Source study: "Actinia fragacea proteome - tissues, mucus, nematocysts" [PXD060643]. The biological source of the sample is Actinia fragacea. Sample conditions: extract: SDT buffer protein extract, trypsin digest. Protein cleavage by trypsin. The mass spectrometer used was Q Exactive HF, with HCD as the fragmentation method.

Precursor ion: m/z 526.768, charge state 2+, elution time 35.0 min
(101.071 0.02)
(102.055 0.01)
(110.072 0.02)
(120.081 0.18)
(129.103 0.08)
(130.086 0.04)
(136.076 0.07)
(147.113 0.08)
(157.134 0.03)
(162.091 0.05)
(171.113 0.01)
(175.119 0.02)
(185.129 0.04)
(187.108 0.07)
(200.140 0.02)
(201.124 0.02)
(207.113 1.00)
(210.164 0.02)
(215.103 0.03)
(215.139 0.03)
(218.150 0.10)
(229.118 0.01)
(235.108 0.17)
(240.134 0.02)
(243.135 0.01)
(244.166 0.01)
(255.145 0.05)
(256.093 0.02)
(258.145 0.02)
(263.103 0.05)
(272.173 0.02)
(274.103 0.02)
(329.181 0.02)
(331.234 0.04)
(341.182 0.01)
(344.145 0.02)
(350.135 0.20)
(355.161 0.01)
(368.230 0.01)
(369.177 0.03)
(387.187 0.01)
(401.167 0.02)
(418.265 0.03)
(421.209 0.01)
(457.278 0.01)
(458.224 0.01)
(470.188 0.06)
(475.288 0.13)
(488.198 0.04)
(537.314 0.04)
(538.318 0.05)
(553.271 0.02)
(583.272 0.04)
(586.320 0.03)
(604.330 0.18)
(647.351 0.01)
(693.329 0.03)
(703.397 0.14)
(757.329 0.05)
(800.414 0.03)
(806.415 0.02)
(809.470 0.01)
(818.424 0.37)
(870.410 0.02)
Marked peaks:
147.113	y1
218.150	y2
331.234	y3
418.265	y4
475.288	y5
604.330	y6
703.397	y7
818.424	y8
235.108	b2
350.135	b3
129.103	y1-H2O
130.086	y1-NH3
200.140	y2-H2O
201.124	y2-NH3
457.278	y5-H2O
586.320	y6-H2O
800.414	y8-H2O
207.113	a2
157.134	int(IA-CO)
185.129	int(IA)
187.108	int(DV-CO)
215.103	int(DV)
229.118	int(VE)
240.134	int(GSI-H2O)
256.093	int(EGS-H2O)
258.145	int(GSI)
263.103	int(FD)
274.103	int(EGS)
329.181	int(GSIA)
344.145	int(DVE)
387.187	int(EGSI)
401.167	int(DVEG)
102.055	imm(E)
120.081	imm(F)
Leading candidate: SFDVEGSIAK
Probability correct: 0.99
Formula: C46H73N11O17
Calculated monoisotopic mass: 1051.5186 Da
Intensity explained: 80%
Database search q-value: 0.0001
Measured neutral mass: 1051.521 Da
Peptide ends: one end was not made by the enzyme
Order not fixed by the main ion series: S1-F2